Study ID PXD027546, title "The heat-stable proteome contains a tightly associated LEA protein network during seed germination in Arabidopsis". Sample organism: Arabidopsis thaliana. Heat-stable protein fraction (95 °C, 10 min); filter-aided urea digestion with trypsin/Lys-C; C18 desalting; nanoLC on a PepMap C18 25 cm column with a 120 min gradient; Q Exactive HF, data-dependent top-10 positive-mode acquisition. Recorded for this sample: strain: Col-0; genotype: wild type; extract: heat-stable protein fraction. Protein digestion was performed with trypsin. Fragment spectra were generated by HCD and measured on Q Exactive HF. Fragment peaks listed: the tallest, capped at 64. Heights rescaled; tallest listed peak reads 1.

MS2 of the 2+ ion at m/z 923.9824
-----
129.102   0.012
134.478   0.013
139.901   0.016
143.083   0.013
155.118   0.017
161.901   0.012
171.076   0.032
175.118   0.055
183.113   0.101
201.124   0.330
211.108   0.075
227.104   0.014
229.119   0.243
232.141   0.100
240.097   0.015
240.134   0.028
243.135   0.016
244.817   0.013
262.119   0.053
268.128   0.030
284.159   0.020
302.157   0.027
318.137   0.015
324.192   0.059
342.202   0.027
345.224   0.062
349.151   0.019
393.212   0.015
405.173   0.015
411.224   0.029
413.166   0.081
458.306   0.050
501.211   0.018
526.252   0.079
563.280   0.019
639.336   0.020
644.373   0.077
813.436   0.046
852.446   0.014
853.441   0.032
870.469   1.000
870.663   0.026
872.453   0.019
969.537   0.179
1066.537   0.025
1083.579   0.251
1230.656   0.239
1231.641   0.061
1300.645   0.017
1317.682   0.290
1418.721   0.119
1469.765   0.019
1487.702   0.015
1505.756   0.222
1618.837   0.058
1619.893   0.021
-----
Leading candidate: EVLSTSFNVPEE[Carbamidomethyl]LLGR
Estimated confidence: 85%
Mods: carbamidomethylation on E12 | Explained intensity: 85% | Backbone bonds with an ion: 13 of 15 | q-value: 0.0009 | Neutral mass: 1845.950 Da | Residues whose order the peaks leave open: E1-V2, P10-E11
Interpreted peaks:
-----
129.102   0.012 ?
134.478   0.013 ?
139.901   0.016 ?
143.083   0.013 ?
155.118   0.017 ?
161.901   0.012 ?
171.076   0.032 ?
175.118   0.055 y1
183.113   0.101 ?
201.124   0.330 a2
211.108   0.075 b2-H2O
227.104   0.014 PE internal
229.119   0.243 b2
232.141   0.100 y2
240.097   0.015 ?
240.134   0.028 ?
243.135   0.016 ?
244.817   0.013 ?
262.119   0.053 FN internal
268.128   0.030 ?
284.159   0.020 ?
302.157   0.027 ?
318.137   0.015 ?
324.192   0.059 b3-H2O
342.202   0.027 b3
345.224   0.062 y3
349.151   0.019 SFN internal
393.212   0.015 ?
405.173   0.015 ?
411.224   0.029 b4-H2O
413.166   0.081 PEE[Carbamidomethyl] internal
458.306   0.050 y4
501.211   0.018 ?
526.252   0.079 PEE[Carbamidomethyl]L internal
563.280   0.019 ?
639.336   0.020 PEE[Carbamidomethyl]LL internal
644.373   0.077 y5
813.436   0.046 ?
852.446   0.014 y7-H2O
853.441   0.032 y7-NH3
870.469   1.000 y7
870.663   0.026 ?
872.453   0.019 ?
969.537   0.179 y8
1066.537   0.025 ?
1083.579   0.251 y9
1230.656   0.239 y10
1231.641   0.061 ?
1300.645   0.017 y11-NH3
1317.682   0.290 y11
1418.721   0.119 y12
1469.765   0.019 ?
1487.702   0.015 ?
1505.756   0.222 y13
1618.837   0.058 y14
1619.893   0.021 ?
-----